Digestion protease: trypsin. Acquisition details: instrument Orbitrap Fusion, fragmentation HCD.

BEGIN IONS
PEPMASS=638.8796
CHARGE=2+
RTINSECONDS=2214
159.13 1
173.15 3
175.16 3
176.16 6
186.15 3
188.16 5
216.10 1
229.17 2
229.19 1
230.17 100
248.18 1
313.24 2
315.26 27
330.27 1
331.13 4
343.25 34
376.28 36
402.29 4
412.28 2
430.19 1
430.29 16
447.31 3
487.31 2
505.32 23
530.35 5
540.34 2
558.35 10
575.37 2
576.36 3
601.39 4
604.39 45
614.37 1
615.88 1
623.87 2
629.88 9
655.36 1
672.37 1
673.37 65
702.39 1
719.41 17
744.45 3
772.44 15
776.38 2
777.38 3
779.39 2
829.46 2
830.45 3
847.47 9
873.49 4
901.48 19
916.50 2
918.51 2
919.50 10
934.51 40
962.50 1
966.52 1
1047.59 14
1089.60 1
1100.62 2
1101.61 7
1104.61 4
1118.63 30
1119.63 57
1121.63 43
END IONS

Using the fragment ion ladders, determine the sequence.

The precursor's neutral mass is 1275.745 Da, given m/z 638.8796 and charge 2+.

Here is the y series, read from the C-terminus and starting from water plus a proton (19.018):
y1 376.28: +357.26 = K(+229.16)
y2 505.32: +129.04 = E
y3 604.39: +99.07 = V
y4 719.41: +115.02 = D
y5 847.47: +128.06 = Q
y6 934.51: +87.04 = S
MH+ minus the last y ion: 342.24 = L/I with the terminal +229.16

Stepping through the b ions from the N-terminus, beginning from a proton (1.007):
b1 343.25: +342.24 = L/I with the terminal +229.16
b2 430.29: +87.04 = S
b3 558.35: +128.06 = Q
b4 673.37: +115.02 = D
b5 772.44: +99.07 = V
b6 901.48: +129.04 = E
Remaining mass between the last b ion and MH+ - H2O: 357.26 = K(+229.16)

matched_peptide = [TMT6plex]-LSQDVEK[TMT6plex]; calculated_mass = 1275.744 Da. The ladders do not distinguish L from I.

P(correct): 0.99
Ions assigned: 230.17 = whole tag | 673.37 = b4 | 604.39 = y3 | 934.51 = y6 | 376.28 = y1 | 343.25 = b1 | 315.26 = a1 | 505.32 = y2 | 901.48 = b6 | 719.41 = y4 | 430.29 = b2 | 772.44 = b5 | 558.35 = b3 | 847.47 = y5 | 629.88 = prec-H2O++ | 530.35 = a3 | 331.13 = internal SQD | 873.49 = a6 | 402.29 = a2 | 830.45 = y5-NH3 | 744.45 = a5 | 916.50 = y6-H2O | 487.31 = y2-H2O | 540.34 = b3-H2O | 412.28 = b2-H2O | 829.46 = y5-H2O | 702.39 = y4-NH3 | 216.10 = internal SQ | 430.19 = internal SQDV | 655.36 = b4-H2O